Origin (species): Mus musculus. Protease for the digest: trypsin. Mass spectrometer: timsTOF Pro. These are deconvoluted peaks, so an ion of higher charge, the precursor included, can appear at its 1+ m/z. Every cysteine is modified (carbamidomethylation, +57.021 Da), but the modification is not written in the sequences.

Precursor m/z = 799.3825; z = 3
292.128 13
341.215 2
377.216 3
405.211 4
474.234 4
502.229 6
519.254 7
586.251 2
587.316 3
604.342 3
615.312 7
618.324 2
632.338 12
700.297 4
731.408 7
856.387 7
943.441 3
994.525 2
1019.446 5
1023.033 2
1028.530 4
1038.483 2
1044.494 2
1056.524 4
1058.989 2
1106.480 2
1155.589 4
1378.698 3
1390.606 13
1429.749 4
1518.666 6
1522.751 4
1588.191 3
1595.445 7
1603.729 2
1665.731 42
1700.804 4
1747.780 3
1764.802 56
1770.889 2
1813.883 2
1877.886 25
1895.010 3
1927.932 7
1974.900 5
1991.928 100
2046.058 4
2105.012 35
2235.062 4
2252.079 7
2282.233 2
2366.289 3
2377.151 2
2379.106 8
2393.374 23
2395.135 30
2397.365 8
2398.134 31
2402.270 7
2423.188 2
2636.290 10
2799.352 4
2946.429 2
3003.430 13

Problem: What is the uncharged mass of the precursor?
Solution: By the relation M = (m/z − 1.00728) × 3, M is 2395.126 Da.

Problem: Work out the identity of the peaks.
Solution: y4 (586.25); y5 +N (700.30); y7 +GV (856.39); y8 +Y (1019.45); y9 +S (1106.48); y11 +HF (1390.61); y12 +Q (1518.67); y13 +F (1665.73); y14 +V (1764.80); y15 +L (1877.89); y16 +N (1991.93); y17 +I (2105.01); y18 +F (2252.08); b3 +SGF (292.13); b4 +I (405.21); b5 +N (519.25); b6 +L (632.34); b7 +V (731.41); y14-CH4SO (1700.80); y14-NH3 (1747.78); y15-CH4SO (1813.88); y16-CH4SO (1927.93); y16-NH3 (1974.90); y17-NH3^2+ (1044.49); y18-NH3 (2235.06); b5-NH3 (502.23); b6-NH3 (615.31); b13-H2O (1522.75); a4 (377.22); a6 (604.34); internal INL (341.22)

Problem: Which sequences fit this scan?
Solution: SGFINLVFQHFSYGVNEM(ox)YK
ID confidence: 99%
Alternatives: none close

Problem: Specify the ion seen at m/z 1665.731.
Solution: m/z 1665.731, ion y13, the last 13 residues (FQHFSYGVNEMYK), charge 1+.

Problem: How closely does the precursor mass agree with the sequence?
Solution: Since the calculated m/z is 799.3842, the error works out to -2.1 ppm.

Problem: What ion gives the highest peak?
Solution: The ion y16 gives the peak at m/z 1991.928; it corresponds to the last 16 residues (NLVFQHFSYGVNEMYK), charge 1+.